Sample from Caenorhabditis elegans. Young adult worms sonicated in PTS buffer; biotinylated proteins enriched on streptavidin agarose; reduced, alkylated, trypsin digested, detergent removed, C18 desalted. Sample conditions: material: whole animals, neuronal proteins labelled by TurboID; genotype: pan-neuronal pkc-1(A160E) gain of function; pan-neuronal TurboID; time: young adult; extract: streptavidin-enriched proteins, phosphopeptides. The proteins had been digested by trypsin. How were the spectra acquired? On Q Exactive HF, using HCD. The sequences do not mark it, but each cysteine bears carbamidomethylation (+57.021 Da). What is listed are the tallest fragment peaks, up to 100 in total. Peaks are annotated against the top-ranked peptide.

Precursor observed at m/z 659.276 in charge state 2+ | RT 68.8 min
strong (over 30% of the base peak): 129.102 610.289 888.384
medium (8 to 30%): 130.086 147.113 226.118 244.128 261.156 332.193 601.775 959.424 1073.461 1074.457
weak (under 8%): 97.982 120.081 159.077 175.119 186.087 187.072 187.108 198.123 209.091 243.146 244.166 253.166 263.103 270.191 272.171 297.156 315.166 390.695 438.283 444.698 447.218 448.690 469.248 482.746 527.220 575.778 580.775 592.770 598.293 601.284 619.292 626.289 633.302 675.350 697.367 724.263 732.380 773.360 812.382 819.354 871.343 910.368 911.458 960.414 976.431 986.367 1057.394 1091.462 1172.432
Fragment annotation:
147.113,y1 +K
261.156,y2 +N
332.193,y3 +A
447.218,y4 +D
482.746,y8^2+
575.778,y10^2+ +AD
724.263,b6
871.343,b7 +F
986.367,b8 +D
1057.394,b9 +A
129.102,y1-18
130.086,y1-17
243.146,y2-18
244.128,y2-17
315.166,y3-17
675.350,y6-18
527.220,b5-98
626.289,b6-98
773.360,b7-98
888.384,b8-98
444.698,b8-98^2+
959.424,b9-98
1073.461,b10-98
610.289,prec-98^2+
159.077,int. AD-28
186.087,int. AN
187.072,int. AD
263.103,int. FD
120.081,immonium F
1074.457,b10-98 13C
Call: S[Phospho]ADRDVFDANK
Posterior probability: 99%
Could also be: -
PTMs: phosphorylation on S1; Molecular formula: C51H81N16O23P; Monoisotopic mass: 1316.5398 Da; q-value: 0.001; Source protein: Muscle M-line assembly protein unc-89 (unc-89, O01761); Location: 5803-5813; Taxon: Caenorhabditis elegans; Order not fixed by the main ion series: A2-D3, R4-V6